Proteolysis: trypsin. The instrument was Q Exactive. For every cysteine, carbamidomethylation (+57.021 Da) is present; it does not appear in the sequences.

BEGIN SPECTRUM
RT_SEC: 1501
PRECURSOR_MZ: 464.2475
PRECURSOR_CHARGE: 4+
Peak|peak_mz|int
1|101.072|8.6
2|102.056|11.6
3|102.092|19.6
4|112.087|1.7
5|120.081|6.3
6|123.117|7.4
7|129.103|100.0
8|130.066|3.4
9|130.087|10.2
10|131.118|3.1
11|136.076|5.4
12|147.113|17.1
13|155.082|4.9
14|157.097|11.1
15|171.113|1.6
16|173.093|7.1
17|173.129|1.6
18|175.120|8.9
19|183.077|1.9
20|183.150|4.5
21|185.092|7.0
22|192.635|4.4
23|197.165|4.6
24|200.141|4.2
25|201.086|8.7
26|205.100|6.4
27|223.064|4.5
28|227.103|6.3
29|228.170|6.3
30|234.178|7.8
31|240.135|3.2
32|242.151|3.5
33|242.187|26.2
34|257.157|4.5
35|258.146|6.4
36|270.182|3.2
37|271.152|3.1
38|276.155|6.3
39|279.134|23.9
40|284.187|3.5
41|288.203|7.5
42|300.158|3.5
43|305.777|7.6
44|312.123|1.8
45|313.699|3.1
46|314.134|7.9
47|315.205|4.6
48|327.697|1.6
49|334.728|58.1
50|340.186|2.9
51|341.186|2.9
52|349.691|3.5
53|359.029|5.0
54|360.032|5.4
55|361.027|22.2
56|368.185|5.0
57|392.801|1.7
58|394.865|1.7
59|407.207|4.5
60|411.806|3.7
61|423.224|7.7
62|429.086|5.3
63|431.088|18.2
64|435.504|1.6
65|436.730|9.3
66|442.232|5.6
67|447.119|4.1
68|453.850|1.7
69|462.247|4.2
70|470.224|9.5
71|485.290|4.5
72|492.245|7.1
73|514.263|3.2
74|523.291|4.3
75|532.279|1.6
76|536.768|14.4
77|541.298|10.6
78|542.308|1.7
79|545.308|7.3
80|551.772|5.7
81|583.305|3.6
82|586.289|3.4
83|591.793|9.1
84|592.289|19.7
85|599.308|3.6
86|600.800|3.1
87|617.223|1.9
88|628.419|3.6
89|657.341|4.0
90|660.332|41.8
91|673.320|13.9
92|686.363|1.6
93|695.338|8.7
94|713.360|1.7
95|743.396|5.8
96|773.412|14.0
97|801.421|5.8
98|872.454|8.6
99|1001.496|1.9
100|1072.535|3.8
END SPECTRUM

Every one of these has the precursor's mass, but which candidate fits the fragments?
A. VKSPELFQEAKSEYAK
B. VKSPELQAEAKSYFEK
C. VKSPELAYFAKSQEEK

Candidate B. Per candidate, the matched b and y ions number 8 for A, 18 for B and 9 for C.

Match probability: 0.99
Annotation: 147.113: y1+ +K; 276.155: y2+ +E; 423.224: y3+ +F; 586.289: y4+ +Y; 673.320: y5+ +S; 801.421: y6+ +K; 872.454: y7+ +A; 436.730: y7++; 1001.496: y8+ +E; 1072.535: y9+ +A; 536.768: y9++; 600.800: y10++ +Q; 657.341: y11++ +L; 228.170: b2+ +VK; 315.205: b3+ +S; 541.298: b5+ +PE; 271.152: b5++; 327.697: b6++ +L; 129.103: y1-H2O+; 130.087: y1-NH3+; 258.146: y2-H2O+; 130.066: y2-NH3++; 492.245: y8-H2O++; 591.793: y10-H2O++; 592.289: y10-NH3++; 523.291: b5-H2O+; 314.134: internal SPE; 340.186: internal PEL; 442.232: internal KSPE; 101.072: Q immonium; 102.056: E immonium; 120.081: F immonium; 136.076: Y immonium